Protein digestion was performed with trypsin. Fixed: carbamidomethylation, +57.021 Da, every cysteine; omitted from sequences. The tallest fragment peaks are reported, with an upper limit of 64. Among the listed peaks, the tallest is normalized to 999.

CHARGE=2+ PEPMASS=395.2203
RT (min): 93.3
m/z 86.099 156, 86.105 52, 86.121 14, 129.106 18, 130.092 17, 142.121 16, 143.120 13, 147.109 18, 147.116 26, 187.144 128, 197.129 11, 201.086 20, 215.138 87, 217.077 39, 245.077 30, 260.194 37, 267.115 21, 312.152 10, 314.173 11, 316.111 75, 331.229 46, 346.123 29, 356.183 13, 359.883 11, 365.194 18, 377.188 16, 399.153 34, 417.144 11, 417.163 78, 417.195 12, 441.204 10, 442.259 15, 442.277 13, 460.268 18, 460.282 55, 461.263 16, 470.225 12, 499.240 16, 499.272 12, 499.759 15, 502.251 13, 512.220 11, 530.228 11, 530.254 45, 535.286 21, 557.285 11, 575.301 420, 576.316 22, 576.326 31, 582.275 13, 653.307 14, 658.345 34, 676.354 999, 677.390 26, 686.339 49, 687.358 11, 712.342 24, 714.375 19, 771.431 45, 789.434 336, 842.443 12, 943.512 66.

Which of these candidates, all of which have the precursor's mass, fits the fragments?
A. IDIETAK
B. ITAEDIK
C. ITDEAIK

Option C: ITDEAIK. Matched ions (b and y): 1 for A, 5 for B and 7 for C.

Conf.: 99%
Labelled peaks:
L/I immonium	86.099
a2	187.144
b2-H2O	197.129
internal EA	201.086
b2	215.138
internal DE	245.077
y2	260.194
b3-H2O	312.152
internal EAI	314.173
internal DEA	316.111
y3	331.229
internal TDE	346.123
internal TDEA	417.163
b4-H2O	441.204
y4-H2O	442.259
y4	460.282
a5	502.251
b5	530.254
y5-H2O	557.285
y5	575.301
y6-H2O	658.345
y6	676.354
precursor	789.434